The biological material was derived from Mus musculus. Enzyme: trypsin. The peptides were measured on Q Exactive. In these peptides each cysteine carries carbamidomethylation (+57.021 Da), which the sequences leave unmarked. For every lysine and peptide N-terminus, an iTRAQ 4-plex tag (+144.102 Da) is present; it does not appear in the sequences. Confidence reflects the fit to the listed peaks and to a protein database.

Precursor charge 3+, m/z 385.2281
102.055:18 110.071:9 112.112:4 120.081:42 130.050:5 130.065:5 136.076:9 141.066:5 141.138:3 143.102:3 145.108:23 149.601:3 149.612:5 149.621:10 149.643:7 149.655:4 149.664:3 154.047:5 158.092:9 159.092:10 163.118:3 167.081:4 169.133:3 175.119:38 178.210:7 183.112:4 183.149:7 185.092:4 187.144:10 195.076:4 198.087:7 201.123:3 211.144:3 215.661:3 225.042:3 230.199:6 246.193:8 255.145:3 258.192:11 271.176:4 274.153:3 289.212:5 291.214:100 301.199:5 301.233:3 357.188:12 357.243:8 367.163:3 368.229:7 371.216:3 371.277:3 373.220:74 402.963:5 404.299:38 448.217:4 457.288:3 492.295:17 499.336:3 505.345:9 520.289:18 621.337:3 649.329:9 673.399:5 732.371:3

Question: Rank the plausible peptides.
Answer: LDFETLK
Estimated confidence: highly likely
Alternative assignments: IDFETLK (less likely)

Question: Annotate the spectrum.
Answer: 102.055 E immonium, 120.081 F immonium, 145.108 cleaved tag, 230.199 a1+, 258.192 b1+, 291.214 y1+, 373.220 b2+, 404.299 y2+, 492.295 a3+, 505.345 y3+, 520.289 b3+, 621.337 a4+, 649.329 b4+, 732.371 b5-H2O+

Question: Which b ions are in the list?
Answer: b1, b2, b3 and b4.

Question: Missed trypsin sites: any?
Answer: Count: 0.